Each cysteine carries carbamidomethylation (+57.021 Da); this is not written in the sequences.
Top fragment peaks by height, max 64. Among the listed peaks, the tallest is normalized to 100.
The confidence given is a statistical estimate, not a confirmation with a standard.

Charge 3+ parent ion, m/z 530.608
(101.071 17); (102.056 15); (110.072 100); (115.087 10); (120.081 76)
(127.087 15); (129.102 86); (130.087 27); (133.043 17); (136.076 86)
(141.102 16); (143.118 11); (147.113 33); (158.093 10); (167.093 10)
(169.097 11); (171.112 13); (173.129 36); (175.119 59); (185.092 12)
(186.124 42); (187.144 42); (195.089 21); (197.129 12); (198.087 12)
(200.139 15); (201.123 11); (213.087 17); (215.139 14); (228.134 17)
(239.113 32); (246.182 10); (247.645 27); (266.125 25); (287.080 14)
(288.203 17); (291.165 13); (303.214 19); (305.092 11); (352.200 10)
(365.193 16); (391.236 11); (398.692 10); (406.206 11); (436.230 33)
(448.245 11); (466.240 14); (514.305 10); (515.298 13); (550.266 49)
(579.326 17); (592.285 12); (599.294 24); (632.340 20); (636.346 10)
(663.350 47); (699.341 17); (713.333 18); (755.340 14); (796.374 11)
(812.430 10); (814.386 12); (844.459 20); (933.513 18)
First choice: HQVAYNTLIGSCVK
Posterior probability: 0.99
Elemental formula: C69H112N20O21S
Monoisotopic mass: 1588.8032 Da
Cleavages seen: 10 of 13
Taxon: Homo sapiens
Measured neutral mass: 1588.802 Da
Order taken from the database: H1-Q2, G10-C12
Ion assignments: [(110.072, "imm. H"), (129.102, "y1-H2O+"), (136.076, "imm. Y"), (550.266, "y5+"), (663.350, "y6+"), (436.230, "b4+"), (147.113, "y1+"), (130.087, "y1-NH3+"), (266.125, "b2+"), (599.294, "b5+"), (713.333, "b6+"), (101.071, "imm. Q"), (133.043, "imm. C(cam)"), (365.193, "b3+"), (287.080, "int GSC-H2O"), (814.386, "b7+"), (796.374, "b7-H2O+"), (305.092, "int GSC"), (246.182, "y2+"), (398.692, "b7-H2O++")]

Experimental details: The sample was prepared from Homo sapiens. Sample conditions: material: peripheral blood mononuclear cells; treatment: inflammatory stimulation; extract: nuclear proteins; method: Q Exactive LC-MS/MS. Protease used: trypsin. The technique used to fragment the peptides was HCD.